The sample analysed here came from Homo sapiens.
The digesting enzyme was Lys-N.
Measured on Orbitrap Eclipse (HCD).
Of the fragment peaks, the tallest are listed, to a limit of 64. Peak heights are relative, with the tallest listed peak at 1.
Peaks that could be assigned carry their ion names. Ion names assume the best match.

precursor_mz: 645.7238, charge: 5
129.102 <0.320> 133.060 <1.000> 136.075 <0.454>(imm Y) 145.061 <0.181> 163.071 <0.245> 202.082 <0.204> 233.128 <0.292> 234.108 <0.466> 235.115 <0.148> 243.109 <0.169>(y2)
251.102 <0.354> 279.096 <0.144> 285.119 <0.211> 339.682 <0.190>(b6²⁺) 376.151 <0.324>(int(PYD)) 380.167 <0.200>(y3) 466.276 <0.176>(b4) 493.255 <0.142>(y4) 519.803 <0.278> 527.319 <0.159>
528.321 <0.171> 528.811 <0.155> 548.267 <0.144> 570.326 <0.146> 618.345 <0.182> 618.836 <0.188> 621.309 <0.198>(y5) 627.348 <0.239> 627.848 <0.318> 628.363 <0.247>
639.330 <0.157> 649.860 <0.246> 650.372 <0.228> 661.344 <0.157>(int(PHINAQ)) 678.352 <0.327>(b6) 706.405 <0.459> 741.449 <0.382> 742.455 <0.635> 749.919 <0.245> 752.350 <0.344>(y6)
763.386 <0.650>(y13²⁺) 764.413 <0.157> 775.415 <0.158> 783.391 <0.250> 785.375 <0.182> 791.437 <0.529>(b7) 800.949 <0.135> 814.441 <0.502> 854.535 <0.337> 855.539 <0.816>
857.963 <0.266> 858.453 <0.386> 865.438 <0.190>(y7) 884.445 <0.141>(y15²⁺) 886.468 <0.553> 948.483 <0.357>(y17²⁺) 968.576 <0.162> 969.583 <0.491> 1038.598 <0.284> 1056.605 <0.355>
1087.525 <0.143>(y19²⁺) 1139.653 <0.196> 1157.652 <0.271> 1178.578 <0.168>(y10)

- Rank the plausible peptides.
  KHSLPDLPYDYGALEPHINAQIMQLHHS, probability 99%
Probably mixed in: KGDILTLLNSTN/2 at m/z 644.86, with y1 133.060, y2 234.108, b5 527.319, y5 548.267, b6 628.363, b7 741.449, b8 854.535, b9 968.576